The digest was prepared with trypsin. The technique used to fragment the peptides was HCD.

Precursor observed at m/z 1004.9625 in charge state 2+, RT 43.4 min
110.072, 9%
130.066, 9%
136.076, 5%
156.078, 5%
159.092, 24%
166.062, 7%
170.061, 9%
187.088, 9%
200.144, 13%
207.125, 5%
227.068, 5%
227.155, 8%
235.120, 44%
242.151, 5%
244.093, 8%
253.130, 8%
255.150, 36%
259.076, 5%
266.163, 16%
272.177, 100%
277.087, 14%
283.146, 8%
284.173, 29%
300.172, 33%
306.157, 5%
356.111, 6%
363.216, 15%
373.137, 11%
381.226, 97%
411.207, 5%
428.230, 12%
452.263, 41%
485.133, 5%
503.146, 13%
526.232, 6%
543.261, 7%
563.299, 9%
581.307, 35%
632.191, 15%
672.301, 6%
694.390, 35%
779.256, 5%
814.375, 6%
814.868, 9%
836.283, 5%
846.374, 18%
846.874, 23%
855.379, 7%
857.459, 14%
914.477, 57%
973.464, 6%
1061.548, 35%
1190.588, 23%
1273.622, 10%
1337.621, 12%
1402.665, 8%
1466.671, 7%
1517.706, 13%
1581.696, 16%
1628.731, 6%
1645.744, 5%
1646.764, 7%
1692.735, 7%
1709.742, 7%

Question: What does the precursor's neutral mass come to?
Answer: Subtract 1.00728 from the m/z and multiply the result by 2: 2007.910 Da.

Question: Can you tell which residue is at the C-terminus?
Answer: Lysine, K.

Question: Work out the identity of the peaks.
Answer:
y2: 284.173
y3: 381.226
y4: 452.263
y5: 581.307
y6: 694.390
y7: 857.459
y8: 914.477
y9: 1061.548
y10: 1190.588
y11: 1337.621
y12: 1466.671
y13: 1581.696
y14: 1709.742
y14 2+: 855.379
b2: 300.172
b3: 428.230
b4: 543.261
b5: 672.301
y2-H2O: 266.163
y3-H2O: 363.216
y5-H2O: 563.299
y11-CH4SO: 1273.622
y12-CH4SO: 1402.665
y13-CH4SO: 1517.706
y14-NH3: 1692.735
y14-H2O 2+: 846.374
y14-NH3 2+: 846.874
b3-NH3: 411.207
b4-NH3: 526.232
a2: 272.177
int(PH-CO): 207.125
int(PH): 235.120
int(IQ): 242.151
int(QD): 244.093
int(EM(+15.99)-H2O): 259.076
int(EM(+15.99)): 277.087
int(APH): 306.157
int(QDE): 373.137
Imm-H: 110.072
Imm-Y: 136.076
Imm-W: 159.092

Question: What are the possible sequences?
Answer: WIQDEM(+15.99)EFGYIEAPHK
Confidence: 99%

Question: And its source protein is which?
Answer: Protein-arginine deiminase type-1 (PADI1, Q9ULC6), residues 349 to 364.

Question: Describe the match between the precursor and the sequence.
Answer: With a calculated m/z of 1004.9591, the error comes to +3.4 ppm.

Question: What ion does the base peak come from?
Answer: m/z 272.177 is assigned as a2, that is, the first 2 residues (WI), charge 1+, minus CO.